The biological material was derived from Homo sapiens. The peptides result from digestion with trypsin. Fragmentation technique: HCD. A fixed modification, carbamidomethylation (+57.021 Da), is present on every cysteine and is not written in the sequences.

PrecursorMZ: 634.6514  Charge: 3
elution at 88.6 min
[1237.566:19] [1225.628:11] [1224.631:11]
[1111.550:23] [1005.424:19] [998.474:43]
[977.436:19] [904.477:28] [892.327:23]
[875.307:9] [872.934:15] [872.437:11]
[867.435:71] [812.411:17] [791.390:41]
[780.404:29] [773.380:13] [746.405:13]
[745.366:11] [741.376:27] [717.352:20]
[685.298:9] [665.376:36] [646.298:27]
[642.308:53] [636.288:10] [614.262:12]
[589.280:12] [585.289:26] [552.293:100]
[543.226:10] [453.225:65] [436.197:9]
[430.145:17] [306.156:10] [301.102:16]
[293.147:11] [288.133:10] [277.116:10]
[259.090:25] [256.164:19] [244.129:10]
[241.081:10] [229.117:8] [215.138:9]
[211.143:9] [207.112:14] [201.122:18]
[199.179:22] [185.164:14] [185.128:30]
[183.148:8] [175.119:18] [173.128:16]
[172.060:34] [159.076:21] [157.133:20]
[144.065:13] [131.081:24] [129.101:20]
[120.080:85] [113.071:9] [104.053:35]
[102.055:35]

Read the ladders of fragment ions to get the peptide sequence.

The precursor's neutral mass is 1900.932 Da, given m/z 634.6514 and charge 3+.

In the y series, reading runs from the C-terminus and begins at water plus a proton (19.018):
y1 175.119: +156.101 = R
y2 306.156: +131.037 = M
y3 453.225: +147.069 = F
y4 552.293: +99.068 = V
y5 665.376: +113.083 = L/I
y6 780.404: +115.028 = D
y7 867.435: +87.031 = S
y8 998.474: +131.039 = M
y9 1111.550: +113.076 = L/I
y10 1224.631: +113.081 = L/I
Subtracting the last y ion from MH+: 677.31 = a gap (residues unknown)

b series, read from the N-terminus, starting from a proton (1.007):
b2 159.076: +158.069 = a mass that would fit A + S, or G + T
b? 791.390: +632.314 = a gap (residues unknown)
b? 904.477: +113.087 = L/I
b? 1237.566: +333.089 = a gap (residues unknown)

b 159.076 plus y 1224.631 differs from the neutral mass plus two protons by 519.24 = a gap (residues unknown)

So far the sequence reads [158.069][519.24]LLMSDLVFMR, with masses in place of the unread parts. L stands for leucine or isoleucine, which have the same mass.

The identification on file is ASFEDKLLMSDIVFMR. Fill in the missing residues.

The gap of 158.069 is AS, calculated 158.069.
The gap of 519.24 is FEDK, calculated 519.233.
Peptide mass: 1900.943 Da (calculated).

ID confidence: 99%
Peak annotations: immonium E at 102.06, immonium M at 104.05, immonium F at 120.08, a2 at 131.08, b2 at 159.08, y1 at 175.12, DI-CO internal at 201.12, DI internal at 229.12, DK internal at 244.13, FE internal at 277.12, b3-H2O at 288.13, y2 at 306.16, y3-NH3 at 436.20, y3 at 453.23, y4 at 552.29, y5 at 665.38, b7-H2O at 773.38, y6 at 780.40, b7 at 791.39, y7 at 867.44, y14++ at 872.44, y14++ isotope at 872.93, b8 at 904.48, y8 at 998.47, y9 at 1111.55, y10 at 1224.63, y10 isotope at 1225.63, b11 at 1237.57